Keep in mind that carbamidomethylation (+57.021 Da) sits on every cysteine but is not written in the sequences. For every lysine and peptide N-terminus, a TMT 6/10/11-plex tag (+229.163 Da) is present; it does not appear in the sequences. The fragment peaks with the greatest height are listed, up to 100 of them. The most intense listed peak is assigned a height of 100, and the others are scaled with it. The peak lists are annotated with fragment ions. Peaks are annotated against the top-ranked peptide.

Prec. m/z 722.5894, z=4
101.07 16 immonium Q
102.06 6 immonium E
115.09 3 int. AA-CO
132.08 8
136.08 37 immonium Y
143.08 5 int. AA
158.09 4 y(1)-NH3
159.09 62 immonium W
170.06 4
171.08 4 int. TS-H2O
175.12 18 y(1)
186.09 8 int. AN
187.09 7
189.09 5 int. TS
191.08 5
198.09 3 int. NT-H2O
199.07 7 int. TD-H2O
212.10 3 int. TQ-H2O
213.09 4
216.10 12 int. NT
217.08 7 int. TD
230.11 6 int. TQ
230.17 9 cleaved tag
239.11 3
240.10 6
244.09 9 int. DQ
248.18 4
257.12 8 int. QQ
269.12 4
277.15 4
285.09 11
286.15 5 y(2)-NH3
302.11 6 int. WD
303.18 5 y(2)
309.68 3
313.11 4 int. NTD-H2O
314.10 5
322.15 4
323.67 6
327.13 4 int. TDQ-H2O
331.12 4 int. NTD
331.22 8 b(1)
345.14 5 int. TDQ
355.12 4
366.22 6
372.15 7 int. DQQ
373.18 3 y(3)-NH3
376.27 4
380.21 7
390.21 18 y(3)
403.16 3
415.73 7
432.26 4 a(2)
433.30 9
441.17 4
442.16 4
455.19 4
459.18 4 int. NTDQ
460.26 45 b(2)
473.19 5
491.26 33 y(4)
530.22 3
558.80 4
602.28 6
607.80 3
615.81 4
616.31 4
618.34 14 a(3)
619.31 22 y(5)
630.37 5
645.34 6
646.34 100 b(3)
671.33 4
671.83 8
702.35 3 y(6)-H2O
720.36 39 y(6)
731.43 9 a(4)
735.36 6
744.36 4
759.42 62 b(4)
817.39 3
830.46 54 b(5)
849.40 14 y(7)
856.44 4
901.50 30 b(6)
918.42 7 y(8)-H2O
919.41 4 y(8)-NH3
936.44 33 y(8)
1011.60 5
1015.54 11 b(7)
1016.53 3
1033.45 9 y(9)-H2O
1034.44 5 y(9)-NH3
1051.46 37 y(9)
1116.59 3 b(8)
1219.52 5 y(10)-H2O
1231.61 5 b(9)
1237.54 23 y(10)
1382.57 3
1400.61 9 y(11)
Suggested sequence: TEWIAANTDQQYWDSETQTSQR
Estimated probability: 99%
Mods: only the fixed ones
Elemental formula: C121[13C]4H184N33[15N]O45
Calculated mass: 2886.3259 Da
Error: +0.9 ppm
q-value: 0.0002
Neutral mass: 2886.328 Da
Order not shown by the fragments: none

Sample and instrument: The sample was sourced from Gallus gallus. Sample details: strain: specific-pathogen-free chicken; material: bursa of Fabricius; fraction: 5. Proteolysis: trypsin. Fragment spectra were generated by HCD and measured on Q Exactive Plus.